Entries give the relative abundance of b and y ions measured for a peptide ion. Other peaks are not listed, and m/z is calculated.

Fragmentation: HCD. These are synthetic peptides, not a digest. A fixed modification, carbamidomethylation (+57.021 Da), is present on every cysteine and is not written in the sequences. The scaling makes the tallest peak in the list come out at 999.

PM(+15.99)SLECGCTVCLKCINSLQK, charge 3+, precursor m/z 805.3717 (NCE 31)
- 147.113 506 y1
- 245.095 999 b2
- 275.171 306 y2
- 332.127 299 b3
- 388.255 169 y3
- 445.212 251 b4
- 475.287 182 y4
- 495.774 132 y8^2+
- 574.254 382 b5
- 589.330 290 y5
- 632.331 231 y10^2+
- 702.414 173 y6
- 734.285 100 b6
- 840.915 313 y14^2+
- 862.445 661 y7
- 913.392 160 b15^2+
- 920.930 620 y15^2+
- 985.452 438 y16^2+
- 990.540 354 y8
- 1052.385 124 b9
- 1085.510 987 y18^2+
- 1103.624 133 y9
- 1151.453 130 b10
- 1159.027 278 y19^2+
- 1263.655 483 y10

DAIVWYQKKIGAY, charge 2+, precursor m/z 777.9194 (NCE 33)
- 182.081 150 y1
- 187.071 263 b2
- 253.118 50 y2
- 300.155 999 b3
- 310.140 29 y3
- 399.224 279 b4
- 404.240 7 y7^2+
- 423.224 33 y4
- 485.771 59 y8^2+
- 551.319 176 y5
- 578.811 198 y9^2+
- 585.303 77 b5
- 623.353 22 b10^2+
- 628.345 158 y10^2+
- 651.864 10 b11^2+
- 679.414 145 y6
- 684.887 46 y11^2+
- 687.382 7 b12^2+
- 720.406 27 y12^2+
- 748.366 21 b6
- 807.472 94 y7
- 970.536 154 y8
- 1132.615 20 b9
- 1156.615 132 y9
- 1245.699 9 b10
- 1255.683 44 y10

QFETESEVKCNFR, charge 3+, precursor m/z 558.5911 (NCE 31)
- 175.119 225 y1
- 276.134 25 b2
- 322.187 68 y2
- 362.682 235 y5^2+
- 412.216 354 y6^2+
- 436.230 108 y3
- 476.737 83 y7^2+
- 520.253 656 y8^2+
- 584.774 422 y9^2+
- 596.261 698 y4
- 635.298 999 y10^2+
- 699.820 646 y11^2+
- 724.356 540 y5
- 773.354 160 y12^2+
- 823.424 267 y6
- 952.467 77 y7
- 1039.499 121 y8

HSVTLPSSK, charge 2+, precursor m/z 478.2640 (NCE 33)
- 147.113 185 y1
- 225.098 450 b2
- 234.145 263 y2
- 318.179 15 b6^2+
- 321.177 120 y3
- 324.167 86 b3
- 361.695 5 b7^2+
- 418.230 999 y4
- 425.214 107 b4
- 531.314 118 y5
- 538.298 301 b5
- 632.361 163 y6
- 635.351 15 b6
- 722.383 35 b7
- 731.430 230 y7
- 809.415 17 b8
- 818.462 390 y8

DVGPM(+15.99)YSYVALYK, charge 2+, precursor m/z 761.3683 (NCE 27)
- 147.113 93 y1
- 215.103 102 b2
- 272.124 39 b3
- 310.176 235 y2
- 369.177 11 b4
- 423.260 92 y3
- 494.297 151 y4
- 516.212 22 b5
- 577.284 50 y9^2+
- 593.366 79 y5
- 625.810 910 y10^2+
- 654.321 999 y11^2+
- 703.855 45 y12^2+
- 756.429 128 y6
- 766.308 7 b7
- 843.461 303 y7
- 929.371 7 b8
- 1006.524 358 y8
- 1028.439 10 b9
- 1099.476 13 b10
- 1153.560 109 y9
- 1212.561 11 b11
- 1250.613 57 y10
- 1307.634 104 y11

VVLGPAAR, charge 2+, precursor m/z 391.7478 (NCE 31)
- 175.119 63 y1
- 199.144 278 b2
- 207.627 99 y4^2+
- 236.137 8 y5^2+
- 246.156 6 y2
- 292.679 8 y6^2+
- 312.228 8 b3
- 317.193 8 y3
- 369.250 5 b4
- 414.246 141 y4
- 471.267 412 y5
- 584.352 999 y6
- 683.420 67 y7

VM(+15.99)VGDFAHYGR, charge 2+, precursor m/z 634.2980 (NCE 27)
- 175.119 102 y1
- 232.140 180 y2
- 247.111 607 b2
- 346.180 142 b3
- 395.204 193 y3
- 461.712 67 y8^2+
- 511.246 361 y9^2+
- 518.228 16 b5
- 532.263 202 y4
- 584.764 406 y10^2+
- 603.300 174 y5
- 736.333 26 b7
- 750.368 287 y6
- 865.395 173 y7
- 873.392 77 b8
- 922.417 798 y8
- 1021.485 999 y9

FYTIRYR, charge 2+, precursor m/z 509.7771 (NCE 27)
- 175.119 999 y1
- 304.187 62 y4^2+
- 311.139 796 b2
- 338.182 368 y2
- 354.711 495 y5^2+
- 412.187 344 b3
- 436.243 519 y6^2+
- 494.283 165 y3
- 607.367 221 y4
- 681.372 450 b5
- 708.415 887 y5
- 844.435 544 b6
- 871.478 199 y6

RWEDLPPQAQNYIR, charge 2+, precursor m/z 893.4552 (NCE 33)
- 175.119 210 y1
- 288.203 22 y2
- 343.188 19 b2
- 451.266 18 y3
- 472.230 93 b3
- 543.788 42 y9^2+
- 587.257 999 b4
- 611.304 50 b10^2+
- 668.326 29 b11^2+
- 700.341 253 b5
- 749.857 22 b12^2+
- 797.394 39 b6
- 989.516 45 y8
- 1022.505 36 b8
- 1086.569 328 y9
- 1093.542 37 b9
- 1199.653 665 y10
- 1221.601 28 b10
- 1314.680 67 y11
- 1335.644 23 b11
- 1443.723 34 y12
- 1498.707 36 b12
- 1611.791 46 b13
- 1629.802 68 y13

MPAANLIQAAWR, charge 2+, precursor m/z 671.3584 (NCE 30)
- 175.119 127 y1
- 229.101 160 b2
- 300.138 479 b3
- 361.198 115 y2
- 371.175 171 b4
- 432.235 154 y3
- 485.218 115 b5
- 503.272 278 y4
- 598.302 136 b6
- 605.838 988 y11^2+
- 631.331 715 y5
- 711.386 43 b7
- 744.415 999 y6
- 839.444 15 b8
- 857.499 476 y7
- 910.482 10 b9
- 971.542 870 y8
- 981.519 12 b10
- 1042.579 742 y9
- 1113.616 786 y10
- 1210.669 309 y11

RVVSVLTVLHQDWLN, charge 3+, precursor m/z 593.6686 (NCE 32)
- 133.061 267 y1
- 246.145 29 y2
- 355.245 25 b3
- 378.242 28 b7^2+
- 427.777 32 b8^2+
- 442.277 34 b4
- 541.346 189 b5
- 552.848 90 b10^2+
- 616.877 117 b11^2+
- 654.430 88 b6
- 674.391 999 b12^2+
- 755.477 68 b7
- 767.430 320 b13^2+
- 823.972 97 b14^2+
- 854.546 76 b8
- 967.630 108 b9
- 1104.689 37 b10

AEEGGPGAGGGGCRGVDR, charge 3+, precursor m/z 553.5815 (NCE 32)
- 175.119 124 y1
- 201.087 434 b2
- 330.130 27 b3
- 444.173 31 b5
- 467.220 54 y9^2+
- 495.730 398 y10^2+
- 531.249 149 y11^2+
- 559.760 158 y12^2+
- 608.286 561 y13^2+
- 636.797 342 y14^2+
- 665.307 973 y15^2+
- 729.829 999 y16^2+
- 794.350 41 y17^2+

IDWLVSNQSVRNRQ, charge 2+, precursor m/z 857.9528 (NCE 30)
- 147.076 27 y1
- 229.118 11 b2
- 303.178 10 y2
- 415.198 136 b3
- 417.220 26 y3
- 501.265 7 y8^2+
- 528.282 66 b4
- 544.781 14 y9^2+
- 627.350 27 b5
- 650.858 15 y11^2+
- 714.382 8 b6
- 743.897 999 y12^2+
- 784.918 97 b13^2+
- 801.411 9 y13^2+
- 1088.556 23 y9
- 1187.624 9 y10

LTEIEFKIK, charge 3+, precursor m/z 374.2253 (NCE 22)
- 147.113 68 y1
- 215.139 220 b2
- 260.197 57 y2
- 268.184 94 y4^2+
- 332.705 12 y5^2+
- 344.182 59 b3
- 388.292 50 y3
- 389.247 125 y6^2+
- 431.239 1 b7^2+
- 453.768 204 y7^2+
- 457.266 12 b4
- 487.781 7 b8^2+
- 504.292 999 y8^2+
- 535.360 156 y4
- 586.308 4 b5
- 664.403 219 y5
- 733.377 2 b6
- 777.487 268 y6
- 861.472 17 b7
- 906.529 14 y7